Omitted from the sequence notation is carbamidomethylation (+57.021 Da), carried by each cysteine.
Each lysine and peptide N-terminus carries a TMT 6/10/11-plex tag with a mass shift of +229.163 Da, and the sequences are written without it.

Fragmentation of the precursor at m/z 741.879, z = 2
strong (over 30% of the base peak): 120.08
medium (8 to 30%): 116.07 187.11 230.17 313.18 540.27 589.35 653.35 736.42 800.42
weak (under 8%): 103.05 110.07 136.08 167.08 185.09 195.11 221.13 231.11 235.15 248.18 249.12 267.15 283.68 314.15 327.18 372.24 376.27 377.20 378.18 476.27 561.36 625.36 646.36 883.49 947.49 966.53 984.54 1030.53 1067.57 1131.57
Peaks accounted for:
y1 +P	116.07
y2 +A	187.11
b1 +M[Oxidation]	377.20
b2 +Y	540.27
b3 +I	653.35
b4 +F	800.42
b5 +F	947.49
b2-CH4SO	476.27
b3-CH4SO	589.35
b4-CH4SO	736.42
b5-CH4SO	883.49
b6-CH4SO	984.54
b6-H2O	1030.53
b7-H2O	1131.57
a3	625.36
internal FT-CO	221.13
internal FT-H2O	231.11
internal FT	249.12
imm(F)	120.08
imm(Y)	136.08
intact tag	230.17
Match: M[Oxidation]YIFFTTFAP
Probability correct: 0.99
Competing matches: nothing close
PTMs: oxidation on M1; Elemental formula: C71[13C]4H104N11[15N]O17S; Taxon: Mus musculus

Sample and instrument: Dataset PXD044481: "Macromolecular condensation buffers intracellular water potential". The origin of the sample is Mus musculus. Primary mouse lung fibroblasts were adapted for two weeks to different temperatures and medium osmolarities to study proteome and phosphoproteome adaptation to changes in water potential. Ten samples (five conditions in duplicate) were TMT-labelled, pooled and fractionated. Recorded for this sample: material: primary lung fibroblasts; tmt channels: control, hypoosmotic, hyperosmotic, low temperature, high temperature (duplicates) mixed in one run. Digest: trypsin. The instrument in this experiment was Q Exactive; ions were fragmented by HCD.